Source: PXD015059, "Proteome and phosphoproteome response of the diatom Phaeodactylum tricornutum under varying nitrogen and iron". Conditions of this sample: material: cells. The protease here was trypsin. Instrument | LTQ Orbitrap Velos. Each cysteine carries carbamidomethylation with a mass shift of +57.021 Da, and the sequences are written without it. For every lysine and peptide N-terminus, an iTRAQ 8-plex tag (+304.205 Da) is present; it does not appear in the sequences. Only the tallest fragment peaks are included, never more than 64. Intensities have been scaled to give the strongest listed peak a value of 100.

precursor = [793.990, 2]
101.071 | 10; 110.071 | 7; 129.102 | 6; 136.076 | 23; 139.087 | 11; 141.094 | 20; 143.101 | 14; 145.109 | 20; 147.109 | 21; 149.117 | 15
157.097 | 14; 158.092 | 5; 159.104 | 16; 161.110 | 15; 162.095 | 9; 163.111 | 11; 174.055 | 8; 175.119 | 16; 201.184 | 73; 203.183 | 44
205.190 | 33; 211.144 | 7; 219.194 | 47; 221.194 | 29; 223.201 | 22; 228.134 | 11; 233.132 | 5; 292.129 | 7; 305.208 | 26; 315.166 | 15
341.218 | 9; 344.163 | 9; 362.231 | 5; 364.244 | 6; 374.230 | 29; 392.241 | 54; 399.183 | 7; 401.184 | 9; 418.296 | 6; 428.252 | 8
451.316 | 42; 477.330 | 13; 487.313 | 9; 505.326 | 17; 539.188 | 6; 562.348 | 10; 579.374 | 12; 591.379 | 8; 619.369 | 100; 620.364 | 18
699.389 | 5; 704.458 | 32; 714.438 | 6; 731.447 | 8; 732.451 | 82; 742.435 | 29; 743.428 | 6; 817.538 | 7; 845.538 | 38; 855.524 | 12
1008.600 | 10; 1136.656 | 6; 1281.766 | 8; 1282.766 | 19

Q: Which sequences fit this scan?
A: SLNLIYQK (confident, 99%)

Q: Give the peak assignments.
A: imm Q = 101.071; imm Y = 136.076; internal-LNL = 341.218; a1 = 364.244; b1 = 392.241; y1 = 451.316; a2 = 477.330; b2-18 = 487.313; b2 = 505.326; y2-17 = 562.348; y2 = 579.374; a3 = 591.379; b3 = 619.369; a4 = 704.458; b4-18 = 714.438; b4 = 732.451; y3 = 742.435; a5 = 817.538; b5 = 845.538; y4 = 855.524; b6 = 1008.600; b7 = 1136.656

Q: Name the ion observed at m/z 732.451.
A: The ion b4 gives the peak at m/z 732.451; it corresponds to the first 4 residues (SLNL), charge 1+.

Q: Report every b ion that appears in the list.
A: b1, b2, b3, b4, b5, b6 and b7.